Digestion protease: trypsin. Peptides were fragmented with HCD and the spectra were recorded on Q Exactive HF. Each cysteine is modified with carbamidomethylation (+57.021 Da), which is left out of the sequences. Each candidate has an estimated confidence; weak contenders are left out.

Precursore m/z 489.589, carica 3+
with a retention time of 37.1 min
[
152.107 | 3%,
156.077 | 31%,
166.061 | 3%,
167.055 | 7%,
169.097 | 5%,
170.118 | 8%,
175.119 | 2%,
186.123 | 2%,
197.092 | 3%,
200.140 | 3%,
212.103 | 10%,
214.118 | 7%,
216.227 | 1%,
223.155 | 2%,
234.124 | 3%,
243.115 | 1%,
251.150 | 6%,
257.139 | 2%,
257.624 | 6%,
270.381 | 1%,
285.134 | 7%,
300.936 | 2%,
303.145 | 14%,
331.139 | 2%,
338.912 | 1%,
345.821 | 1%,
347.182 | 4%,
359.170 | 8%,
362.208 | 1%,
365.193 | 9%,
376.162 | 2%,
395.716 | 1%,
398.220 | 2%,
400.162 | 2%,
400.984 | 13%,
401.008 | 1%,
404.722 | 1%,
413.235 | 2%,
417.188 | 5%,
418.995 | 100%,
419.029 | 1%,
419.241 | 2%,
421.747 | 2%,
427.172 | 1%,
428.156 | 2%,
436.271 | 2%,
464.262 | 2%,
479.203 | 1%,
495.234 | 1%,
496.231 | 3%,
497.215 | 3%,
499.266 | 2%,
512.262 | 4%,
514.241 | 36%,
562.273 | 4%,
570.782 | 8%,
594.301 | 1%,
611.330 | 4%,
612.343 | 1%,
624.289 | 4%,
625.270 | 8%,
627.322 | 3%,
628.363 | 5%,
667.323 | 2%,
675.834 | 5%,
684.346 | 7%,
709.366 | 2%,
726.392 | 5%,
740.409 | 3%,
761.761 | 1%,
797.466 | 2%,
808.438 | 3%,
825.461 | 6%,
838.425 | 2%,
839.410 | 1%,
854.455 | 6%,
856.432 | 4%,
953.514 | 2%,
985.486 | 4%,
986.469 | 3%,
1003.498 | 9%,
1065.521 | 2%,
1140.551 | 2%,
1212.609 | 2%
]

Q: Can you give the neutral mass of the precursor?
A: The neutral mass is 1465.745 Da, from (m/z − 1.00728) × 3.

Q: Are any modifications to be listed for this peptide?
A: Modified: yes (hydroxyisobutyrylation on K6).

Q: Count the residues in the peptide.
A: It has 11 residues.

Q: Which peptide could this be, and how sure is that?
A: VNLHFK[+86.0368]QPNFH (90%)

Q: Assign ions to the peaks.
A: 156.08 -> y1+, 186.12 -> a2+, 197.09 -> b2-NH3+, 212.10 -> internal PN, 214.12 -> b2+, 223.16 -> internal LH-CO, 251.15 -> internal LH, 257.62 -> y4++, 285.13 -> y2-H2O+, 303.15 -> y2+, 359.17 -> internal PNF, 362.21 -> internal FK[+86.0368], 365.19 -> internal NLH, 398.22 -> internal LHF, 400.16 -> y3-NH3+, 404.72 -> b6-NH3++, 413.24 -> b6++, 417.19 -> y3+, 464.26 -> b4+, 496.23 -> y4-H2O+, 497.22 -> y4-NH3+, 499.27 -> internal HFK[+86.0368], 512.26 -> internal NLHF, 514.24 -> y4+, 562.27 -> y8-NH3++, 570.78 -> y8++, 594.30 -> b5-NH3+, 611.33 -> b5+, 625.27 -> y5-NH3+, 627.32 -> y9++, 675.83 -> y10-NH3++, 684.35 -> y10++, 797.47 -> a6+, 808.44 -> b6-NH3+, 825.46 -> b6+, 839.41 -> y6-NH3+, 856.43 -> y6+, 953.51 -> b7+, 986.47 -> y7-NH3+, 1003.50 -> y7+, 1140.55 -> y8+

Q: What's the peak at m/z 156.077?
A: m/z 156.077 is identified as y1+, representing the last residue (H), charge 1+.